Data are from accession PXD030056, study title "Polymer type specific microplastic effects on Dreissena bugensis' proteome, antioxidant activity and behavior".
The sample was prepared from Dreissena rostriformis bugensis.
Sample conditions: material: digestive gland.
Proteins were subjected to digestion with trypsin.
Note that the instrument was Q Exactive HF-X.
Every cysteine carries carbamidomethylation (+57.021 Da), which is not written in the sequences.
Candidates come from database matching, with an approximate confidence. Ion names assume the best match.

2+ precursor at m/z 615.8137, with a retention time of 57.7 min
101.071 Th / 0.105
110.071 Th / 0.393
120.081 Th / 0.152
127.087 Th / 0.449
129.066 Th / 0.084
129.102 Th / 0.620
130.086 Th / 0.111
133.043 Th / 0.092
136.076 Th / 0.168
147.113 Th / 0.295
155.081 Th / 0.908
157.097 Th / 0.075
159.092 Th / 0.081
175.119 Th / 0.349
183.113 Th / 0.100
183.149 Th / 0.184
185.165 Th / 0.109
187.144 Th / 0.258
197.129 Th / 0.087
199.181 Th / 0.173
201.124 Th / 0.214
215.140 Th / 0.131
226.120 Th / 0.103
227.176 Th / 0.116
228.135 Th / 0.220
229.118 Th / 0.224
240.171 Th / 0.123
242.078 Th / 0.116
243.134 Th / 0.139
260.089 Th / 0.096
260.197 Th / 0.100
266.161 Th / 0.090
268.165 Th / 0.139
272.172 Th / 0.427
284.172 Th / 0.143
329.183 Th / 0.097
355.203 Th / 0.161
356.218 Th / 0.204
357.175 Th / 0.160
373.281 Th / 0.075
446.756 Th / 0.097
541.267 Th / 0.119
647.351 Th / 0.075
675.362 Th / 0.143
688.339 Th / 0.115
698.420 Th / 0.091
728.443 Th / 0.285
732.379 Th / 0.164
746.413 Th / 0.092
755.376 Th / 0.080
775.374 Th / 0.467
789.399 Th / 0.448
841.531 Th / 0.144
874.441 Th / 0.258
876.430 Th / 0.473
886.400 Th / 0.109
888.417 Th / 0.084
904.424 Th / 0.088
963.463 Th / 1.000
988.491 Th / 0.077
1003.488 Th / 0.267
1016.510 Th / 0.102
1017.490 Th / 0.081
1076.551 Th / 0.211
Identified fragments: a2 at 101.071; immonium H at 110.071; immonium F at 120.081; b2 at 129.066; y1-H2O at 129.102; y1-NH3 at 130.086; y1 at 147.113; b3 at 228.135; y2-H2O at 266.161; y2 at 284.172; a4 at 329.183; y3 at 355.203; b4 at 357.175; y5 at 541.267; y6 at 688.339; y7 at 775.374; y8 at 874.441; y9 at 1003.488
Ranking: {"AGVEVSFADAHK": 0.90}
Calculated mass: 1229.6041 Da
Backbone bonds with an ion: 9 of 11
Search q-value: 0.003
Observed mass: 1229.613 Da
Specificity: one end was not made by the enzyme